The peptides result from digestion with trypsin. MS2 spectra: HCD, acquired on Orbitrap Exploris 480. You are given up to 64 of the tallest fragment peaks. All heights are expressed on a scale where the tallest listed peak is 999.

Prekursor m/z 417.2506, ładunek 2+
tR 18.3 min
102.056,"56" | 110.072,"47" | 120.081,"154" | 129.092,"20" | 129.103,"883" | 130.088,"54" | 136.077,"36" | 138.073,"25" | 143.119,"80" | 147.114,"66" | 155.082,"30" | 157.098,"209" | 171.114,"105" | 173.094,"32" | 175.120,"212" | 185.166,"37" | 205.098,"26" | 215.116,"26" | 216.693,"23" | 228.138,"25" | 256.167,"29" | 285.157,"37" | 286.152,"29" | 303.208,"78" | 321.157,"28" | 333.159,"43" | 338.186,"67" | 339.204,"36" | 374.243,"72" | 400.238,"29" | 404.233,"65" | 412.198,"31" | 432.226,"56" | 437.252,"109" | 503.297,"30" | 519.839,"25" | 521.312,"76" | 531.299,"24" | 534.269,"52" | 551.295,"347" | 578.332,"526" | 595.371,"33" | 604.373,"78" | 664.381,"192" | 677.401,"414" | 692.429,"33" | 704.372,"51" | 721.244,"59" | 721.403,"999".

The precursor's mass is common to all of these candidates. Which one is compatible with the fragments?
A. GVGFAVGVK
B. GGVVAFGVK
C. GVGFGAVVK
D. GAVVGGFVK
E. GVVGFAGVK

Which one? E, GVVGFAGVK.

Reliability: 0.99
Peak annotations: imm(F) = 120.081, a2 = 129.103, y1-NH3 = 130.088, y1 = 147.114, b2 = 157.098, internal GF = 205.098, internal AGV = 228.138, b3 = 256.167, y3 = 303.208, internal GFAG = 333.159, y7++ = 339.204, y4 = 374.243, y5 = 521.312, b6 = 531.299, y6 = 578.332, y7 = 677.401